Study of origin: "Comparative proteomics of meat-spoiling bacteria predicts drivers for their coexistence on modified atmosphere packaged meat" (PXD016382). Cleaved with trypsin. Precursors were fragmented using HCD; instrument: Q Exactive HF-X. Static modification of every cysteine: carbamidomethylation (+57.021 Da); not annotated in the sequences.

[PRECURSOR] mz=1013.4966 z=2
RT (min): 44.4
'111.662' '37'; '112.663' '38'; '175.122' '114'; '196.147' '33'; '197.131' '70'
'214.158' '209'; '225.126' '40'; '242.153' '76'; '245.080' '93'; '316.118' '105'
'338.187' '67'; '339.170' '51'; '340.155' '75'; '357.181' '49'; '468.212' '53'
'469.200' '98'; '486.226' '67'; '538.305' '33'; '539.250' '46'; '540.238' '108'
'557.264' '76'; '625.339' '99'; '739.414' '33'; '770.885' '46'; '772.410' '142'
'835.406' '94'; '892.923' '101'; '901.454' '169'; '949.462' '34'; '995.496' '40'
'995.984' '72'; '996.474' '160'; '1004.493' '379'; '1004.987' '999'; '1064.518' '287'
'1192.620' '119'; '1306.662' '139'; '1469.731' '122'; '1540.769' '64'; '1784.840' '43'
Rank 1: QIDEAYNKYEFSTVYR 99%
Elemental formula: C92H132N22O30
Monoisotopic mass: 2024.9480 Da
Precursor mass error: +15.1 ppm
Intensity explained: 90%
Bond coverage: 14 of 15
Species: Brochothrix thermosphacta
Measured neutral mass: 2024.979 Da
Residues the ladder does not order: T13-V14
Fragment ions: 1004.987 -> prec-NH3(2+) | 1004.493 -> prec-H2O(2+) | 1064.518 -> y8 | 214.158 -> a2 | 901.454 -> y7 | 772.410 -> y6 | 1306.662 -> y10 | 1469.731 -> y11 | 1192.620 -> y9 | 175.122 -> y1 | 540.238 -> b5-NH3 | 316.118 -> internal-DEA | 892.923 -> y14(2+) | 625.339 -> y5 | 469.200 -> b4-NH3 | 835.406 -> y13(2+) | 245.080 -> internal-DE | 557.264 -> b5 | 242.153 -> b2 | 340.155 -> b3-NH3 | 338.187 -> y2 | 486.226 -> b4 | 1540.769 -> y12 | 468.212 -> b4-H2O | 339.170 -> b3-H2O | 357.181 -> b3 | 539.250 -> b5-H2O | 770.885 -> y12(2+) | 1784.840 -> y14 | 225.126 -> b2-NH3 | 949.462 -> y15(2+) | 538.305 -> y4